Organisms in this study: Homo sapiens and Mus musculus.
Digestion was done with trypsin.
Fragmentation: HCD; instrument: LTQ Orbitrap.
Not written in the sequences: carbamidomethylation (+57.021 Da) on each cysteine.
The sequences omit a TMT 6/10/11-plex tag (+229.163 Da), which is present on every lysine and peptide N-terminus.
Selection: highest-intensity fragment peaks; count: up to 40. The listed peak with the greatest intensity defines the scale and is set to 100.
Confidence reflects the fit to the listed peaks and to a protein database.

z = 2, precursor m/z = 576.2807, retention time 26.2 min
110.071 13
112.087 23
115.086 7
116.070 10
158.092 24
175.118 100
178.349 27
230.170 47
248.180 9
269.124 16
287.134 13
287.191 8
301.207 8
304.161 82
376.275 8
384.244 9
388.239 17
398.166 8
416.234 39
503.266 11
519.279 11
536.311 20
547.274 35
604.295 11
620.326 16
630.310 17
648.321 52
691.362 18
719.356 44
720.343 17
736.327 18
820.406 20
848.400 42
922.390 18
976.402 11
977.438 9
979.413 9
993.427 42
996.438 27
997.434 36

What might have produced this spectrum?
GEMTAEER
Confidence in the match: 0.99

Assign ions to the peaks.
y1 at 175.118 | y2 at 304.161 | y6 at 736.327 | b1 at 287.191 | b2 at 416.234 | b3 at 547.274 | b4 at 648.321 | b5 at 719.356 | b6 at 848.400 | b7 at 977.438 | y1-NH3 at 158.092 | y2-NH3 at 287.134 | b4-H2O at 630.310 | a2 at 388.239 | a3 at 519.279 | a4 at 620.326 | a5 at 691.362 | a6 at 820.406 | immonium R-NH3 at 112.087 | cleaved tag at 230.170

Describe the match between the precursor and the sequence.
Taking 576.2818 as the calculated m/z, the error equals -2.0 ppm.

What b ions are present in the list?
b1, b2, b3, b4, b5, b6 and b7.

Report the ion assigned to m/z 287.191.
m/z 287.191 = b1; the first residue (G), charge 1+.